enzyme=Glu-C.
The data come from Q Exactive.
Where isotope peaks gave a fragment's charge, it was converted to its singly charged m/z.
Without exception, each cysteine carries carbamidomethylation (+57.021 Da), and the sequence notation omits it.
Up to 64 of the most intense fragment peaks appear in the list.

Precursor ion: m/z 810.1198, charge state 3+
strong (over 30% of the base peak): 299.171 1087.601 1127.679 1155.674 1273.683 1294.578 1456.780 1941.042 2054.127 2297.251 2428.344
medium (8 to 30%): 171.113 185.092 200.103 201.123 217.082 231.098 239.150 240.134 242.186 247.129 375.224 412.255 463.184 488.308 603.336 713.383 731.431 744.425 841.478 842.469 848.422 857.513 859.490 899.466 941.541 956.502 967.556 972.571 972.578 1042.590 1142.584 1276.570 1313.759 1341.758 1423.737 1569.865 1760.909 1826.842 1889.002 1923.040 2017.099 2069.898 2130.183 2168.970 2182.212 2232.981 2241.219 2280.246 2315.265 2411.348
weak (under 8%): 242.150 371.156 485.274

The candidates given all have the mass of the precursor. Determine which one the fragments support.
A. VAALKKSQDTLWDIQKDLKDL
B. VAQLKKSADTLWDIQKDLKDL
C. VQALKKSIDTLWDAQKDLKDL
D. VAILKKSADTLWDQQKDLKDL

Answer B: VAQLKKSADTLWDIQKDLKDL. Per candidate, the matched b and y ions number 21 for A, 26 for B, 17 for C and 12 for D.

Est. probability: 99%
Peak annotations:
2428.344,parent
1456.780,b13
299.171,b3
2297.251,b20
1273.683,y10
2054.127,b18
1087.601,y9
1941.042,b17
1155.674,b11
1127.679,a11
375.224,y3
842.469,y7-NH3
731.431,y6
171.113,b2
941.541,b9
488.308,y4
242.186,int. LK
2017.099,y17
1889.002,y16
412.255,b4
247.129,y2
841.478,y7-H2O
2182.212,b19
859.490,y7
1313.759,a12
1923.040,b17-H2O
1042.590,b10
1569.865,b14
2130.183,y18
217.082,int. DT
972.571,y8
603.336,y5
1341.758,b12
2241.219,y19-NH3
1760.909,y15
200.103,int. AQ
485.274,int. DIQK
242.150,int. QL